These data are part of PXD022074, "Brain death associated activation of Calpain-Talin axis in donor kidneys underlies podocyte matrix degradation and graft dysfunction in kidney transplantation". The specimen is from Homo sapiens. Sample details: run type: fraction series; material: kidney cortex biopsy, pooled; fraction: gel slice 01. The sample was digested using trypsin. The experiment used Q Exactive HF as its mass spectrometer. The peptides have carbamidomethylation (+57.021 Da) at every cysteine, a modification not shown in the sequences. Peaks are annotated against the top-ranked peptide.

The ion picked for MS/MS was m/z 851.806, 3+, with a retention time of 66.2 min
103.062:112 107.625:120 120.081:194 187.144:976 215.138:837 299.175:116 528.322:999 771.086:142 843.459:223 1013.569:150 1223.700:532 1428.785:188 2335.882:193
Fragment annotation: 120.081 [Imm-F], 187.144 [a2], 215.138 [b2], 528.322 [y5], 843.459 [y8], 1013.569 [y10], 1223.700 [y12]
Best match: TLIANDGTALGVGFPIGITVDPARGK (prob. 0.60)
Neutral mass: 2552.396 Da